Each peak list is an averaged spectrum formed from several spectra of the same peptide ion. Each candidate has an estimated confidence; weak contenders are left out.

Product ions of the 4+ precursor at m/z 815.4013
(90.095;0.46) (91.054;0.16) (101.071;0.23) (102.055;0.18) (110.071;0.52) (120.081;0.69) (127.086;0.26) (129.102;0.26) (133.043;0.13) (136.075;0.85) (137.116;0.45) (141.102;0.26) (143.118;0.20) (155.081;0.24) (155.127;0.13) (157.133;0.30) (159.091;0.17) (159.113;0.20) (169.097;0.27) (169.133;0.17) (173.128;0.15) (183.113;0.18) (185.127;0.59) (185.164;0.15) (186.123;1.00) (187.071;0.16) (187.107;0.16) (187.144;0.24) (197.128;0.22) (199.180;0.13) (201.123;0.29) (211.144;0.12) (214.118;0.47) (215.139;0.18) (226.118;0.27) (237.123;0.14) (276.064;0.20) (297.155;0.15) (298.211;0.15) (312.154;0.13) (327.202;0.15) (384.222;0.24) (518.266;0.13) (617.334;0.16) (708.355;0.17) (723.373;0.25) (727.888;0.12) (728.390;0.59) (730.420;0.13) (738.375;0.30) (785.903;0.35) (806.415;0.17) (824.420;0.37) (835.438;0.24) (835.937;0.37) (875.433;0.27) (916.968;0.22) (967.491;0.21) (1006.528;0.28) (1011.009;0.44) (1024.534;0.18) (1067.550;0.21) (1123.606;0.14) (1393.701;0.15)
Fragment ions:
155.127: y1+ +K(+8.01)
708.355: y6+
1393.701: y13+
214.118: b2+ +NV
327.202: b3+ +I
137.116: y1-H2O+
738.375: y14-NH3++
186.123: a2+
226.118: internal PGA
297.155: internal PGAA
384.222: internal NVAV
102.055: imm(E)
110.071: imm(H)
120.081: imm(F)
133.043: imm(C(cam))
Proposed sequence: NVIC(+57.02)DIDGVLMHDNVAVPGAAEFLHGIMDK(+8.01)
Match confidence: tentative

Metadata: Sample origin: Escherichia coli. The fragments were produced by HCD.